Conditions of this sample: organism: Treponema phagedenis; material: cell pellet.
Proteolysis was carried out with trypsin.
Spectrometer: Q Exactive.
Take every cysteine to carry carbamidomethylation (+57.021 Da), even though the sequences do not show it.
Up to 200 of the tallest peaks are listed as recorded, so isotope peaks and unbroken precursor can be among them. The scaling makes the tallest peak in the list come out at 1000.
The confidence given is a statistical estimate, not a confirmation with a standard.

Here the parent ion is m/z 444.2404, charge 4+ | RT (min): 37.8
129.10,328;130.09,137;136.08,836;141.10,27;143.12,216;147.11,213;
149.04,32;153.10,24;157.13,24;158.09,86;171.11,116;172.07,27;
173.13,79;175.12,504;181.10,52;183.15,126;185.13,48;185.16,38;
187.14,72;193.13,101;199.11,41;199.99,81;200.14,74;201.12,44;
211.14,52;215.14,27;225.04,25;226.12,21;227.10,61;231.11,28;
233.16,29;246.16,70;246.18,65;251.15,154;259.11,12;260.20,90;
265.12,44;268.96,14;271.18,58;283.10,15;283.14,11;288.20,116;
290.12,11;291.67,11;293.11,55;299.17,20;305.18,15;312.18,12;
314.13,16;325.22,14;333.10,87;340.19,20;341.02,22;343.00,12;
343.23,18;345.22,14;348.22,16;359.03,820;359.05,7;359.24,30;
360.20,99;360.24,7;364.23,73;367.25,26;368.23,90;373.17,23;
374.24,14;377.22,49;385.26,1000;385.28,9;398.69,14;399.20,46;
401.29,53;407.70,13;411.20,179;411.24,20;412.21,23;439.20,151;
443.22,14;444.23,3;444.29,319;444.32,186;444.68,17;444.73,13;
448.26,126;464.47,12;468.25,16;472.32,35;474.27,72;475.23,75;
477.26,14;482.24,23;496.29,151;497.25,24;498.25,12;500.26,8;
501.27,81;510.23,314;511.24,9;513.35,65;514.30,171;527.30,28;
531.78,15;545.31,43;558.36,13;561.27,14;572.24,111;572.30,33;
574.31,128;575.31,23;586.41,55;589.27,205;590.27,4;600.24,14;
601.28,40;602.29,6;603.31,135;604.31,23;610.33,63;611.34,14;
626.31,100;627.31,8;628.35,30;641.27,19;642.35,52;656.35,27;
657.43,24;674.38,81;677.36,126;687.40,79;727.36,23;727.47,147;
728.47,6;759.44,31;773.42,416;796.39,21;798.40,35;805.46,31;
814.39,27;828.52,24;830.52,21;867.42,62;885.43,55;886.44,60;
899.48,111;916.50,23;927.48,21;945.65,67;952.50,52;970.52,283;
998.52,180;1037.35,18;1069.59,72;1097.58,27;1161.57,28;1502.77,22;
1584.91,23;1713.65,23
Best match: KDEKPESIAVYEPIR
Reliability: high, 98%
Competing matches: none
Elemental formula: C79H128N20O26; Calculated monoisotopic mass: 1772.9309 Da; Precursor mass error: +0.9 ppm; Share of listed intensity explained: 34%; Order not shown by the fragments: K1-E3, P5-E6
Fragment assignments:
136.08 immonium Y
158.09 y1-NH3
175.12 y1
193.13 y3(2+)
226.12 b2-H2O
227.10 b2-NH3
271.18 y2-NH3
288.20 y2
314.13 int PES
340.19 int EPI
367.25 y3-H2O
368.23 y3-NH3
373.17 b3
385.26 y3
398.69 b7-H2O(2+)
407.70 b7(2+)
496.29 y4-H2O
501.27 b4
514.30 y4
677.36 y5
727.36 b6
796.39 b7-H2O
814.39 b7
899.48 a8
927.48 b8
970.52 a9
998.52 b9
1069.59 a10
1097.58 b10
Further peaks fit a co-eluting peptide: IGLEEAVR/2 at m/z 443.75, with b2 171.11, y3 345.22, y4 474.27, y5 603.31, y7 773.42